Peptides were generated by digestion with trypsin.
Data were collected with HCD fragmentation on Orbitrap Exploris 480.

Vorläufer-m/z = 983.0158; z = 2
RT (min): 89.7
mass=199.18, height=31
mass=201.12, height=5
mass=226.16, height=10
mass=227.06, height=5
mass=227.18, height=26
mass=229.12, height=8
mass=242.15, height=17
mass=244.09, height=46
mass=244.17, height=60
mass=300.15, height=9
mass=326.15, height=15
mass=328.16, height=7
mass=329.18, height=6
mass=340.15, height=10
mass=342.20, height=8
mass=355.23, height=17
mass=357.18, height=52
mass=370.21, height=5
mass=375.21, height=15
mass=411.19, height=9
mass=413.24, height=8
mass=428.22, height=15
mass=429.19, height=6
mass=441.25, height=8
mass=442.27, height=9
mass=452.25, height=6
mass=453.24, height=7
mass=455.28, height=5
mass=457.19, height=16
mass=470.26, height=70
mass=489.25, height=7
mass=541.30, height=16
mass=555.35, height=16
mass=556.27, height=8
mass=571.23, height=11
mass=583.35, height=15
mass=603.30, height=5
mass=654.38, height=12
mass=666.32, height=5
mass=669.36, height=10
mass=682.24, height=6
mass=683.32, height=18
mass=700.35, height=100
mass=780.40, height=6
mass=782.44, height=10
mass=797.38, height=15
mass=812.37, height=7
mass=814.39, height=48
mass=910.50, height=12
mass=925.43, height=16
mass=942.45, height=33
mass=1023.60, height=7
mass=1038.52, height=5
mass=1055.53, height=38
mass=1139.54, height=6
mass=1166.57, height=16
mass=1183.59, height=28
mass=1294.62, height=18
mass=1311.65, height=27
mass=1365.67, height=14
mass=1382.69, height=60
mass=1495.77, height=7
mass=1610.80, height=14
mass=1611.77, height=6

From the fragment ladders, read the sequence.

Precursor m/z 983.0158 at 2+ works out to 1964.017 Da neutral mass.

The y ladder begins at 19.018 (water plus a proton) and is read from the C-terminus:
y2 244.17: +225.15 = a gap consistent with K + P
y3 375.21: +131.04 = M
y4 489.25: +114.04 = N
y5 603.30: +114.05 = N
y6 700.35: +97.05 = P
y7 814.39: +114.04 = N
y8 942.45: +128.06 = Q
y9 1055.53: +113.08 = L/I
y10 1183.59: +128.06 = Q
y11 1311.65: +128.06 = Q
y12 1382.69: +71.04 = A
y13 1495.77: +113.08 = L/I
y14 1610.80: +115.03 = D
Beyond the last y ion, up to the whole peptide (MH+): 354.22 = an unassigned stretch

b ladder from the N-terminus, baseline proton = 1.007:
b2 227.18: +226.17 = a gap consistent with L/I + L/I
b3 355.23: +128.05 = Q
b4 470.26: +115.03 = D
b5 583.35: +113.09 = L/I
b6 654.38: +71.03 = A
b7 782.44: +128.06 = Q
b8 910.50: +128.06 = Q

These steps get as far as [226.17 Da]QDLAQQLQNPNNM[225.15 Da], leaving the gaps open. L = Leu or Ile.

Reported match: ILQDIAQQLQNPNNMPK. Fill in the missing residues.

226.17 Da is IL, whose residues add up to 226.168.
225.15 Da is PK, whose residues add up to 225.148.
The whole peptide comes to 1964.015 Da, against 1964.017 measured.

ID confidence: confident, 99%
Fragment matches:
* 700.35 = y6
* 470.26 = b4
* 244.17 = y2
* 1382.69 = y12
* 357.18 = internal LQD
* 814.39 = y7
* 244.09 = internal QD
* 1055.53 = y9
* 942.45 = y8
* 199.18 = a2
* 1183.59 = y10
* 1311.65 = y11
* 227.18 = b2
* 1294.62 = y11-NH3
* 683.32 = y6-NH3
* 242.15 = internal LQ
* 355.23 = b3
* 1166.57 = y10-NH3
* 925.43 = y8-NH3
* 555.35 = a5
* 457.19 = internal PNNM
* 583.35 = b5
* 326.15 = internal NPN
* 375.21 = y3
* 428.22 = internal QDIA
* 1365.67 = y12-NH3
* 1610.80 = y14
* 910.50 = b8
* 654.38 = b6
* 226.16 = y2-H2O
* 782.44 = b7
* 300.15 = internal DIA
* 442.27 = a4
* 229.12 = internal DI
* 441.25 = internal IAQQ
* 489.25 = y4
* 1495.77 = y13
* 453.24 = b4-NH3
* 328.16 = internal AQQ
* 452.25 = b4-H2O
* 370.21 = internal QQL
* 603.30 = y5
* 201.12 = internal DI-CO